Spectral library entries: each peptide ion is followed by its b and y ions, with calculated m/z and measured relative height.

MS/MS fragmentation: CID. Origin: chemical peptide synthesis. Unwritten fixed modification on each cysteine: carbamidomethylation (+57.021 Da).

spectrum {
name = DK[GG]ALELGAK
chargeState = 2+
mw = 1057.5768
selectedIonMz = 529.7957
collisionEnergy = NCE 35
218.150 2 [y2]; 275.171 9 [y3]; 358.172 24 [b2]; 388.255 25 [y4];
392.714 1 [b6^2+]; 421.224 2 [b7^2+]; 429.209 17 [b3]; 456.743 1 [b8^2+];
472.282 100 [y8^2+]; 517.298 23 [y5]; 542.293 8 [b4]; 630.382 34 [y6];
671.336 9 [b5]; 701.419 100 [y7]; 784.420 7 [b6]; 841.441 4 [b7];
912.479 6 [b8]
}

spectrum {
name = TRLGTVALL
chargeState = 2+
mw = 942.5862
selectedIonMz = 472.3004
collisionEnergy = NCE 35
245.186 11 [y2]; 258.156 3 [b2]; 316.223 4 [y3]; 350.211 20 [b7^2+];
371.240 3 [b3]; 406.753 100 [b8^2+]; 415.292 5 [y4]; 428.262 3 [b4];
529.309 3 [b5]; 628.378 12 [b6]; 686.445 5 [y7]; 699.415 33 [b7];
812.499 35 [b8]
}

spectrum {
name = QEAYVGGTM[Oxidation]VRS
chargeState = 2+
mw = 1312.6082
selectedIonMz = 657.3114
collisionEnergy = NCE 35
258.108 4 [b2]; 262.151 4 [y2]; 329.146 6 [b3]; 361.219 4 [y3];
411.711 3 [y8^2+]; 492.209 8 [b4]; 493.242 6 [y9^2+]; 508.255 4 [y4];
528.761 2 [y10^2+]; 591.277 17 [b5]; 593.282 2 [y11^2+]; 604.790 14 [b11^2+];
609.302 7 [y5]; 648.299 70 [b6]; 666.324 14 [y6]; 705.320 5 [b7];
723.345 100 [y7]; 806.368 1 [b8]; 822.414 38 [y8]; 953.403 2 [b9];
985.477 10 [y9]; 1052.472 4 [b10]; 1056.514 12 [y10]
}

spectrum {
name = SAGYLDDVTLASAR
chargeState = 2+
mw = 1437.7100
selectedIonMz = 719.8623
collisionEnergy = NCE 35
216.098 3 [b3]; 246.156 5 [y2]; 333.188 33 [y3]; 379.161 16 [b4];
404.225 41 [y4]; 474.243 13 [y9^2+]; 492.245 22 [b5]; 517.309 25 [y5];
530.785 5 [y10^2+]; 607.272 12 [b6]; 612.317 7 [y11^2+]; 618.357 70 [y6];
640.828 28 [y12^2+]; 676.346 3 [y13^2+]; 821.368 24 [b8]; 832.452 28 [y8];
922.415 9 [b9]; 947.479 100 [y9]; 1035.499 15 [b10]; 1060.563 84 [y10];
1106.536 17 [b11]; 1193.568 4 [b12]; 1223.627 3 [y11]; 1280.648 7 [y12]
}

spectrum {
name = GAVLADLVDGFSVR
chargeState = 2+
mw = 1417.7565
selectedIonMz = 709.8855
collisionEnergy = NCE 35
228.134 5 [b3]; 274.187 11 [y2]; 341.218 7 [b4]; 361.219 55 [y3];
412.255 16 [b5]; 508.288 20 [y4]; 527.282 11 [b6]; 565.309 61 [y5];
596.322 17 [y11^2+]; 640.366 49 [b7]; 645.856 8 [y12^2+]; 680.336 100 [y6];
681.375 30 [y13^2+]; 739.435 68 [b8]; 779.405 75 [y7]; 854.462 40 [b9];
892.489 21 [y8]; 911.483 13 [b10]; 1007.516 49 [y9]; 1058.552 60 [b11];
1078.553 35 [y10]; 1145.584 17 [b12]; 1191.637 8 [y11]; 1244.652 8 [b13]
}

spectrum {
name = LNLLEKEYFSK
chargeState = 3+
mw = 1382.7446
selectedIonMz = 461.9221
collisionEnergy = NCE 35
147.113 2 [y1]; 228.134 10 [b2]; 234.145 12 [y2]; 272.642 8 [y4^2+];
337.163 1 [y5^2+]; 341.218 2 [b3]; 356.224 12 [b6^2+]; 381.213 39 [y3];
401.211 9 [y6^2+]; 420.745 18 [b7^2+]; 502.277 13 [b8^2+]; 522.274 47 [y8^2+];
544.277 53 [y4]; 575.811 4 [b9^2+]; 578.816 5 [y9^2+]; 619.327 2 [b10^2+];
635.838 100 [y10^2+]; 673.319 21 [y5]; 711.440 2 [b6]; 840.483 4 [b7]
}

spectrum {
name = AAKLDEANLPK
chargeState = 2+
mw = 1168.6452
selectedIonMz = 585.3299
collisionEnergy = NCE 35
244.166 28 [y2]; 271.176 7 [b3]; 271.668 1 [y5^2+]; 357.250 9 [y3];
384.261 41 [b4]; 407.209 2 [b8^2+]; 450.245 1 [y8^2+]; 463.751 3 [b9^2+];
471.293 10 [y4]; 499.287 18 [b5]; 512.277 6 [b10^2+]; 514.293 94 [y9^2+];
542.330 25 [y5]; 549.811 21 [y10^2+]; 628.330 9 [b6]; 671.372 27 [y6];
699.367 6 [b7]; 786.399 100 [y7]; 813.410 14 [b8]; 899.483 96 [y8];
926.494 33 [b9]; 1023.547 5 [b10]; 1027.578 6 [y9]
}